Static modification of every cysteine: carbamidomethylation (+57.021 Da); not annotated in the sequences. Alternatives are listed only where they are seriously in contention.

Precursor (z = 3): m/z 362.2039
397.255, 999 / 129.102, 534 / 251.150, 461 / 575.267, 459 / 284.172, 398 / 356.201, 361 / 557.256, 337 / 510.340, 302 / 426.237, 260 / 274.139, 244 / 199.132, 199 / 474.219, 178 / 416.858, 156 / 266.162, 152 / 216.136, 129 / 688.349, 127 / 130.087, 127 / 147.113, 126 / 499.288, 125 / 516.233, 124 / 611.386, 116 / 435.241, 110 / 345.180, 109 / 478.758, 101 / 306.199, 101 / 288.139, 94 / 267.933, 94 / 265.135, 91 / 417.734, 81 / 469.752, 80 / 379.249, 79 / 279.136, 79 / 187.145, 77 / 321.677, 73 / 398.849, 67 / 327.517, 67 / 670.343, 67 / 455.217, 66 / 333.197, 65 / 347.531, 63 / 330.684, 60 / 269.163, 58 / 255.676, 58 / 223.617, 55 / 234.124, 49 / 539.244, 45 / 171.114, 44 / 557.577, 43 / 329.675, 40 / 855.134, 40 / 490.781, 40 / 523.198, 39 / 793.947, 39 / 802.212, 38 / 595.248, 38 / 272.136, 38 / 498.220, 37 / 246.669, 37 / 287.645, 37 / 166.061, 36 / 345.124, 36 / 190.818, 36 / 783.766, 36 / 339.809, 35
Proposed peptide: SKEETILHK
Reliability: confident
Modified residues: none
Molecular formula: C47H81N13O16
Calculated mass: 1083.5924 Da
Precursor error: -2.3 ppm
Bond coverage: 8 of 8
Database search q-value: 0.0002
Protein: Pre-mRNA-processing factor 17 (prp17, O43071)
Position in protein: 213-221
Organism: Schizosaccharomyces pombe
Residues whose order the peaks leave open: none
Annotation: {"y3": 397.255, "y1-H2O": 129.102, "int(LH)": 251.150, "b5": 575.267, "y2": 284.172, "p-H2O+++": 356.201, "b5-H2O": 557.256, "y4": 510.340, "y7-H2O++": 426.237, "y3++": 199.132, "b4": 474.219, "y2-H2O": 266.162, "b2": 216.136, "b6": 688.349, "y1-NH3": 130.087, "y1": 147.113, "y8++": 499.288, "y5": 611.386, "y7++": 435.241, "b3": 345.180, "y5++": 306.199, "b5++": 288.139, "b8++": 469.752, "y3-H2O": 379.249, "b5-H2O++": 279.136, "b6-H2O": 670.343, "y8+++": 333.197, "y4++": 255.676, "y8-NH3++": 490.781}

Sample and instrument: The origin of the sample is Schizosaccharomyces pombe. Recorded for this sample: strain: h- cwf28-TAP::KanMX4; genotype: Cwf28 C-terminally TAP-tagged; material: tandem affinity purification eluate from cells; treatment: bait: Cwf28-TAP; medium: YE + 5S, 32 °C; extract: tandem affinity purification, tryptic digest. The proteins had been digested by trypsin. Instrument: LTQ Orbitrap Elite; fragmentation: HCD.